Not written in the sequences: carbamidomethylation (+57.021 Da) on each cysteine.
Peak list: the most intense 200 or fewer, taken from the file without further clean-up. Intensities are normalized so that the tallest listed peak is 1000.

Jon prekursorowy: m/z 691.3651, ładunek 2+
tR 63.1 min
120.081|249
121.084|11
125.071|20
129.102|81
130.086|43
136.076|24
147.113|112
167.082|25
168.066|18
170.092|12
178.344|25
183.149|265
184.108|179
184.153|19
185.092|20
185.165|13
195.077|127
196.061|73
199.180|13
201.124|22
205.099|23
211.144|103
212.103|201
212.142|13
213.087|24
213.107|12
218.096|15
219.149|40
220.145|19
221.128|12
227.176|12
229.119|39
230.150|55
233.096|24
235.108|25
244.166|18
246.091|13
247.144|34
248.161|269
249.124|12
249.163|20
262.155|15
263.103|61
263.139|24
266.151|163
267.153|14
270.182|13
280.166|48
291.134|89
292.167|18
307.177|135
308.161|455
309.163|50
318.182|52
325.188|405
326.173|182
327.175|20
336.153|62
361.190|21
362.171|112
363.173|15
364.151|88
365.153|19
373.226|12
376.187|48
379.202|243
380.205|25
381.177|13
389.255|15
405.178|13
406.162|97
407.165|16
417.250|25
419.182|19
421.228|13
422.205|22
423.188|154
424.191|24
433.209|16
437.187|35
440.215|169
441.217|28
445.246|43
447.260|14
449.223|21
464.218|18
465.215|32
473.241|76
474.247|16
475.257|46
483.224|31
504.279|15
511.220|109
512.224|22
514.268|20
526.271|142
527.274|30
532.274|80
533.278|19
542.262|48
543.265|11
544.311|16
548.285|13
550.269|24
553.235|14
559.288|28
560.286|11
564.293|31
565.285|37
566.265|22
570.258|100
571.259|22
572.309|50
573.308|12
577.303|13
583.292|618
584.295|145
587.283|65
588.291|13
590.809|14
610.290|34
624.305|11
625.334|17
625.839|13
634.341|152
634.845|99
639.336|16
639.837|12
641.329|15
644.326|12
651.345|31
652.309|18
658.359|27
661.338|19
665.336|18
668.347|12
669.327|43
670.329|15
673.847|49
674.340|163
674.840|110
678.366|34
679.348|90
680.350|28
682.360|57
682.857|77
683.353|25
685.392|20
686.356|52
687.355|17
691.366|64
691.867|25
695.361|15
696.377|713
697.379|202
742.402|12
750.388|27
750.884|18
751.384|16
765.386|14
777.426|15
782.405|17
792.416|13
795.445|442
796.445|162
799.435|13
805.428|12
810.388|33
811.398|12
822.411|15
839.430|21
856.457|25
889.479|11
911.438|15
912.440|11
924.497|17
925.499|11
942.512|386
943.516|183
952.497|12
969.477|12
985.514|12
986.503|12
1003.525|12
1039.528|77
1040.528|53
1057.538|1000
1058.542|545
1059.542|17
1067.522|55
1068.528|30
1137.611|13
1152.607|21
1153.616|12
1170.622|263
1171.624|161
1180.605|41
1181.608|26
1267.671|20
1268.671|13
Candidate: NPIDFVLGFMTK
Probability correct: 99%
Calculated mass: 1380.7112 Da; Mass error: +3.2 ppm; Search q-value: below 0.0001
Ions assigned:
mz,ion
147.113,y1
248.161,y2
379.202,y3
526.271,y4
583.292,y5
696.377,y6
795.445,y7
942.512,y8
1057.538,y9
1170.622,y10
1267.671,y11
634.341,y11²⁺
212.103,b2
325.188,b3
440.215,b4
587.283,b5
686.356,b6
799.435,b7
856.457,b8
1003.525,b9
129.102,y1-H2O
130.086,y1-NH3
230.150,y2-H2O
361.190,y3-H2O
362.171,y3-NH3
565.285,y5-H2O
566.265,y5-NH3
678.366,y6-H2O
679.348,y6-NH3
924.497,y8-H2O
1039.528,y9-H2O
1152.607,y10-H2O
577.303,y10-NH3²⁺
625.334,y11-H2O²⁺
195.077,b2-NH3
307.177,b3-H2O
308.161,b3-NH3
422.205,b4-H2O
423.188,b4-NH3
570.258,b5-NH3
668.347,b6-H2O
669.327,b6-NH3
782.405,b7-NH3
839.430,b8-NH3
985.514,b9-H2O
986.503,b9-NH3
184.108,a2
559.288,a5
658.359,a6
682.360,parent-H2O²⁺
682.857,parent-NH3²⁺
691.366,parent²⁺
183.149,internal PI-CO
201.124,internal ID-CO
205.099,internal GF
211.144,internal PI
219.149,internal FV-CO
229.119,internal ID
233.096,internal MT
235.108,internal DF-CO
247.144,internal FV
263.103,internal DF
270.182,internal VLG
318.182,internal LGF
326.173,internal PID
376.187,internal IDF
417.250,internal FVLG
437.187,internal GFMT
449.223,internal LGFM
473.241,internal PIDF
475.257,internal IDFV
572.309,internal PIDFV
685.392,internal PIDFVL
120.081,F immonium
121.084,F immonium 13C
184.153,internal PI-CO 13C
213.107,b2 13C
249.163,y2 13C
309.163,b3-NH3 13C
327.175,internal PID 13C
363.173,y3-NH3 13C
380.205,y3 13C
424.191,b4-NH3 13C
441.217,b4 13C
474.247,internal PIDF 13C
527.274,y4 13C
571.259,b5-NH3 13C
573.308,internal PIDFV 13C
584.295,y5 13C
588.291,b5 13C
625.839,y11-H2O²⁺ 13C
634.845,y11²⁺ 13C
670.329,b6-NH3 13C
680.350,y6-NH3 13C
683.353,parent-NH3²⁺ 13C
687.355,b6 13C
691.867,parent²⁺ 13C
697.379,y6 13C
796.445,y7 13C
925.499,y8-H2O 13C
943.516,y8 13C
1040.528,y9-H2O 13C
1058.542,y9 13C
1059.542,y9 13C2
1153.616,y10-H2O 13C
1171.624,y10 13C
1268.671,y11 13C

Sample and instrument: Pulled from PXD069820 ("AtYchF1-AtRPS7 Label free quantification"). The sample was obtained from Arabidopsis thaliana. The sample: material: whole seedlings; time: 11 days old. The digest was prepared with trypsin. The instrument was Orbitrap Fusion Lumos, and the fragmentation method was HCD.